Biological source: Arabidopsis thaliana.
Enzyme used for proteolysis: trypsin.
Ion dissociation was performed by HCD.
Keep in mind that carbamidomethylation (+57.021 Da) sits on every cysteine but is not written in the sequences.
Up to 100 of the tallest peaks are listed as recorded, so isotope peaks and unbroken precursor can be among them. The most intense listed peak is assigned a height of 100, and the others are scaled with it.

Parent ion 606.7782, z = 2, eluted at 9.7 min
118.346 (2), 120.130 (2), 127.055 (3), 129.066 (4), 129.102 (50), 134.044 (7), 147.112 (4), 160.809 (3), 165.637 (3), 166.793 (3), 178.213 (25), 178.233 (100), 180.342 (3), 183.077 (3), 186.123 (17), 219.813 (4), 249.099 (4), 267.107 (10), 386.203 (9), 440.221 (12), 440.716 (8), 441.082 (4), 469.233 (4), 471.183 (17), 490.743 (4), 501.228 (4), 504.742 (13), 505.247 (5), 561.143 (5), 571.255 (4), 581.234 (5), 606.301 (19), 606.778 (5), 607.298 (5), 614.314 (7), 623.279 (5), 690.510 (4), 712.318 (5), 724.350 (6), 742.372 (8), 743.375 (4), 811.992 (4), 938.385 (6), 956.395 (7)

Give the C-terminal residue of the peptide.
Aspartate [D].

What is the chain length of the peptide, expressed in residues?
Peptide length = 11 residues.

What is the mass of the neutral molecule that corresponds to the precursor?
By the relation M = (m/z − 1.00728) × 2, M is 1211.542 Da.

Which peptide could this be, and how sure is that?
1. AGKEDIQHEAD (99%)

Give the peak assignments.
471.183 is y4, 504.742 is b9²⁺, 440.221 is b8²⁺, 386.203 is b4, 742.372 is b7, 956.395 is y8, 614.314 is b6, 134.044 is y1, 938.385 is y8-H2O, 712.318 is y6, 606.778 is precursor²⁺, 581.234 is y5-H2O, 505.247 is b9²⁺ 13C, 743.375 is b7 13C, 571.255 is y10²⁺, 501.228 is b5, 129.066 is b2

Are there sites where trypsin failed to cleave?
Missed cleavage count: 1; located after K3.